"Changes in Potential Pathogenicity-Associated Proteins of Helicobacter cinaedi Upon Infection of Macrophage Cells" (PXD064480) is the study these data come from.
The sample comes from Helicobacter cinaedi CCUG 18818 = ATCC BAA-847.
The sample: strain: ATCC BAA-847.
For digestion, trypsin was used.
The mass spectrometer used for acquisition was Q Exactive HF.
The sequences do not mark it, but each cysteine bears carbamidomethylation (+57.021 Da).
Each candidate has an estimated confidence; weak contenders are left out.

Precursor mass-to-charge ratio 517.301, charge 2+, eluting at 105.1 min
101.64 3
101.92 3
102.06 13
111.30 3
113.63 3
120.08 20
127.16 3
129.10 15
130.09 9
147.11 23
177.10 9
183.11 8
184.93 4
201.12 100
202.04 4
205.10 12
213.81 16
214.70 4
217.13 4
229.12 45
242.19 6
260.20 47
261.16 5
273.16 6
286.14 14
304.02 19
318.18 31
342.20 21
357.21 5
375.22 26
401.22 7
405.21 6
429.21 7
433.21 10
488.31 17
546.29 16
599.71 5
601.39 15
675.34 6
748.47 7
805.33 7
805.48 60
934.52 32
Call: VEGFLLDIK 0.99
Monoisotopic mass: 1032.5855 Da | Explained intensity: 82% | Measured neutral mass: 1032.587 Da | Residues the ladder does not order: none
Matched peaks:
imm E 102.06
imm F 120.08
y1-H2O 129.10
y1-NH3 130.09
y1 147.11
int(GF-CO) 177.10
a2 201.12
int(GF) 205.10
b2 229.12
y2-H2O 242.19
y2 260.20
int(FL) 261.16
b3 286.14
int(GFL) 318.18
int(LLD) 342.20
y3-H2O 357.21
y3 375.22
a4 405.21
b4 433.21
y4 488.31
b5 546.29
y5 601.39
y7 805.48
y8 934.52